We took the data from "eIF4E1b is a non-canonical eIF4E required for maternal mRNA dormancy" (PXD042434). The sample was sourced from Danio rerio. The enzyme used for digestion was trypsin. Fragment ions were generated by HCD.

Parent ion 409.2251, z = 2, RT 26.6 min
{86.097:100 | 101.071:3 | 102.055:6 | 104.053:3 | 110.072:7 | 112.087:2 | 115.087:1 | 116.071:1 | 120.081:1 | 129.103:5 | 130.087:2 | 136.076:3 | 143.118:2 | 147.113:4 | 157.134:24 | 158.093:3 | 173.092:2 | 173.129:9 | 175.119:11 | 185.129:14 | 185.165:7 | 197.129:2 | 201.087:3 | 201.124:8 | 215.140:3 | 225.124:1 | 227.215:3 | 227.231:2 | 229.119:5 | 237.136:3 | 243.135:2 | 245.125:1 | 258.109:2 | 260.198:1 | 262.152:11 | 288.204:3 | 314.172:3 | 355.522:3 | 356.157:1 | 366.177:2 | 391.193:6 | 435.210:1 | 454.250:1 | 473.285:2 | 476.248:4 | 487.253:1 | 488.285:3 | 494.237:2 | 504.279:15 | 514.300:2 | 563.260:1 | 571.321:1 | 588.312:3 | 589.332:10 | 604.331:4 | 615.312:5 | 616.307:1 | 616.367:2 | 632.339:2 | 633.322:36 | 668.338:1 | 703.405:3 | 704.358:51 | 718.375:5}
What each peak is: 175.119 -> y1 +R, 262.152 -> y2 +S, 391.193 -> y3 +E, 504.279 -> y4 +L, 633.322 -> y5 +E, 704.358 -> y6 +A, 185.129 -> b2 +IA, 314.172 -> b3 +E, 158.093 -> y1-NH3, 245.125 -> y2-NH3, 487.253 -> y4-NH3, 615.312 -> y5-H2O, 157.134 -> a2, 173.092 -> internal-AE-CO, 201.087 -> internal-AE, 215.140 -> internal-EL-CO, 225.124 -> internal-EL-H2O, 243.135 -> internal-EL, 86.097 -> immonium L/I, 102.055 -> immonium E, 112.087 -> immonium R-NH3
Rank 1: IAELESR
P(correct): 0.99
Modified residues: none
Molecular formula: C34H60N10O13
Calculated mass: 816.4341 Da
Error: +1.9 ppm
Cleavages seen: 6 of 6
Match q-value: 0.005
Species: Danio rerio
Measured neutral mass: 816.436 Da
Order not fixed by the main ion series: none